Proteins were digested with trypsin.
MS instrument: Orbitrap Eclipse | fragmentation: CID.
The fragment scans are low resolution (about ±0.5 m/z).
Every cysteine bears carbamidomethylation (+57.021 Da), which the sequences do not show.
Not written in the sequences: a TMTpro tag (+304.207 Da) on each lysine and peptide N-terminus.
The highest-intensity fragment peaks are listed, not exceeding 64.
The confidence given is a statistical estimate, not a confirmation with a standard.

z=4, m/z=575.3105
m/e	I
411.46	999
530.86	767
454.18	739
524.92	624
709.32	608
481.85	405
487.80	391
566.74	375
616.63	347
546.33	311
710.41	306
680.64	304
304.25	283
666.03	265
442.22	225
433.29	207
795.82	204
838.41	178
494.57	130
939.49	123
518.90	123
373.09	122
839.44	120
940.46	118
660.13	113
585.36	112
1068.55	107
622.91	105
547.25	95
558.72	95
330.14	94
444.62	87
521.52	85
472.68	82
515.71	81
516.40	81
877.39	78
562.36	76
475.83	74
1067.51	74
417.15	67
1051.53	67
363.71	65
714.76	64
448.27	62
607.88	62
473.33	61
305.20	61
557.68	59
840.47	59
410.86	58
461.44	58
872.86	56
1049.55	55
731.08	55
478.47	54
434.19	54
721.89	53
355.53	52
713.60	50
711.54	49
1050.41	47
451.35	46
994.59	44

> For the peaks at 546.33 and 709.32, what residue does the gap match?
The gap amounts to 162.99; the matching residue is tyrosine (Y) at residue mass 163.06.

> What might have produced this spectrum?
HLKEDQTEYLEER
Probability: 99%

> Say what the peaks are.
304.25 [y2]; 433.29 [y3]; 434.19 [y3 iso1]; 442.22 [b1]; 454.18 [b6³⁺]; 487.80 [b7³⁺]; 494.57 [b3²⁺]; 530.86 [b8³⁺]; 546.33 [y4]; 547.25 [y4 iso1]; 585.36 [b9³⁺]; 616.63 [b5²⁺]; 622.91 [b10³⁺]; 666.03 [b11³⁺]; 680.64 [b6²⁺]; 709.32 [y5]; 710.41 [y5 iso1]; 731.08 [b7²⁺]; 795.82 [b8²⁺]; 838.41 [y6]; 839.44 [y6 iso1]; 939.49 [y7]; 1049.55 [y8-H2O]; 1050.41 [y8-H2O iso1]; 1067.51 [y8]

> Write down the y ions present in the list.
y2, y3, y4, y5, y6, y7 and y8.

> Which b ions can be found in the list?
b1, b3, b5, b6, b7, b8, b9, b10 and b11.

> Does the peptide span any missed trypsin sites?
No cut occurred after K3, so the count is 1.

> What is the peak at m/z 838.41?
The identity of the m/z 838.41 peak is y6: the last 6 residues (EYLEER), charge 1+.